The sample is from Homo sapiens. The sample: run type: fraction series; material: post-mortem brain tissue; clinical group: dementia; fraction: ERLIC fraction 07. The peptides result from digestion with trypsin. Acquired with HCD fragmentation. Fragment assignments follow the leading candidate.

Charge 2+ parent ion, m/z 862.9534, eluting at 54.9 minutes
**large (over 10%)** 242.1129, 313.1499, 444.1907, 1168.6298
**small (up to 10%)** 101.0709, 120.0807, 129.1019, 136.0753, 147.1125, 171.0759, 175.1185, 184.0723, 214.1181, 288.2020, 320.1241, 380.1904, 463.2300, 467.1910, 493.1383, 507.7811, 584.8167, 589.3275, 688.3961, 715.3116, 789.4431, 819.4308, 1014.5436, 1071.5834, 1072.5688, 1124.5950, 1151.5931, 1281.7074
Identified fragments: y1 (175.1185) | y2 (288.2020) | y5 (589.3275) | y6 (688.3961) | y7 (789.4431) | y9++ (507.7811) | y10 (1071.5834) | y11 (1168.6298) | y11++ (584.8167) | y12 (1281.7074) | b2 (171.0759) | b3 (242.1129) | b4 (313.1499) | b5 (444.1907) | y11-NH3 (1151.5931) | a3 (214.1181) | internal PGPQ (380.1904) | Q immonium (101.0709)
Possible peptides:
1) [Acetyl]-GAAAMIPGPQTVATEIR (high, 99%)
Modified residues: acetylation on the N-terminus
Chemical formula: C74H125N21O24S
Theoretical neutral mass: 1723.8927 Da
Mass error: -0.3 ppm
Protein match: Band 4.1-like protein 1 (EPB41L1, Q9H4G0)
Precursor neutral mass: 1723.892 Da
Order taken from the database: G1-A2, P9-Q10, A13-E15